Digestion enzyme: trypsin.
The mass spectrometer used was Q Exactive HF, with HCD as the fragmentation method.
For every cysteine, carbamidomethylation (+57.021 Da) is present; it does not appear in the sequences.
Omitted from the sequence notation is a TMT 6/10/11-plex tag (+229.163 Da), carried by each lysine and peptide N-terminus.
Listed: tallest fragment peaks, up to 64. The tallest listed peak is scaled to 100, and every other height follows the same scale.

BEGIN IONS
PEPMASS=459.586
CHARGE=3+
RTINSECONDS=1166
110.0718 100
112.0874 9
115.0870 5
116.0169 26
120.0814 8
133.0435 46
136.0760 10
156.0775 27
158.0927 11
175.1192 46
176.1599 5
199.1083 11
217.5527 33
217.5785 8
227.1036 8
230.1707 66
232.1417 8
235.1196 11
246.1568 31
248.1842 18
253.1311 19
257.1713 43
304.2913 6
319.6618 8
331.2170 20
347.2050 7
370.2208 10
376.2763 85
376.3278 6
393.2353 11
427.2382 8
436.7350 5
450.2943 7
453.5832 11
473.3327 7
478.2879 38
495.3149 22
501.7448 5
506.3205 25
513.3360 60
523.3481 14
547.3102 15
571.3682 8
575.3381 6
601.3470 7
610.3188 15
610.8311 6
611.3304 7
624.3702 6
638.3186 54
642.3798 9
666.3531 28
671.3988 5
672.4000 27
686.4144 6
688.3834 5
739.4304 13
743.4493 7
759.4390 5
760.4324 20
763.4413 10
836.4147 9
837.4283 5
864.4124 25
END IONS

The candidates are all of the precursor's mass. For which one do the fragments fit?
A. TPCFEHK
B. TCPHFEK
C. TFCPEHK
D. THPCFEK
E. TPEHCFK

C, that is, TFCPEHK.

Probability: 0.99
Assigned peaks: imm. H = 110.07 | imm. F = 120.08 | imm. C(cam) = 133.04 | int PE-CO = 199.11 | int PE = 227.10 | intact tag = 230.17 | y2++ = 257.17 | b1 = 331.22 | y4++ = 370.22 | y1 = 376.28 | a2 = 450.29 | precursor-H2O+++ = 453.58 | b2 = 478.29 | y2 = 513.34 | a3 = 610.32 | y3-H2O = 624.37 | b3 = 638.32 | y3 = 642.38 | y4 = 739.43 | a5 = 836.41 | b5 = 864.41